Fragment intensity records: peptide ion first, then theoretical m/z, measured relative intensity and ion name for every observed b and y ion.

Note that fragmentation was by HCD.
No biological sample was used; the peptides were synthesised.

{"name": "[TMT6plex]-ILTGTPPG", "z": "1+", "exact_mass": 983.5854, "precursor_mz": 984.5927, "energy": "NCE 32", "peaks": {"173.09": [11, "y2"], "270.14": [43, "y3"], "343.25": [53, "b1"], "456.34": [34, "b2"], "557.39": [24, "b3"], "614.41": [41, "b4"], "642.35": [66, "y7"], "715.46": [100, "b5"]}}

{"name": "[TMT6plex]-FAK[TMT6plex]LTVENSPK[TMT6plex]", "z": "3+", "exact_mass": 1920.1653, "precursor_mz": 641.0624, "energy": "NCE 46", "peaks": {"237.17": [8, "y2^2+"], "376.28": [78, "y1"], "377.24": [40, "b1"], "403.27": [26, "b3^2+"], "448.28": [26, "b2"], "459.81": [18, "b4^2+"], "473.33": [100, "y2"], "510.34": [29, "b5^2+"], "559.87": [13, "b6^2+"], "560.36": [21, "y3"], "624.39": [9, "b7^2+"], "674.40": [12, "y4"], "681.41": [6, "b8^2+"], "803.45": [12, "y5"], "805.53": [11, "b3"], "902.51": [5, "y6"], "918.62": [7, "b4"], "1003.56": [3, "y7"], "1019.67": [4, "b5"], "1247.78": [4, "b7"]}}

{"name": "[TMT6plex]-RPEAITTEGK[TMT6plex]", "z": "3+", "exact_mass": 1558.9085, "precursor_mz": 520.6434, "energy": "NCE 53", "peaks": {"193.64": [5, "b1^2+"], "242.17": [5, "b2^2+"], "306.69": [100, "b3^2+"], "342.21": [22, "b4^2+"], "376.28": [20, "y1"], "386.27": [27, "b1"], "398.75": [4, "b5^2+"], "433.30": [66, "y2"], "449.27": [3, "b6^2+"], "483.32": [5, "b2"], "562.34": [23, "y3"], "612.37": [35, "b3"], "663.39": [13, "y4"], "683.40": [16, "b4"], "764.44": [6, "y5"], "796.49": [3, "b5"]}}

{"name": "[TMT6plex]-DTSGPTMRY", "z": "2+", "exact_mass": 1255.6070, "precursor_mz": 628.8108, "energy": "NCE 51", "peaks": {"182.08": [5, "y1"], "338.18": [5, "y2"], "345.20": [35, "b1"], "446.24": [21, "b2"], "469.22": [11, "y3"], "533.28": [39, "b3"], "590.30": [100, "b4"], "667.32": [2, "y5"], "687.35": [7, "b5"], "788.40": [10, "b6"], "811.38": [2, "y7"], "912.42": [5, "y8"]}}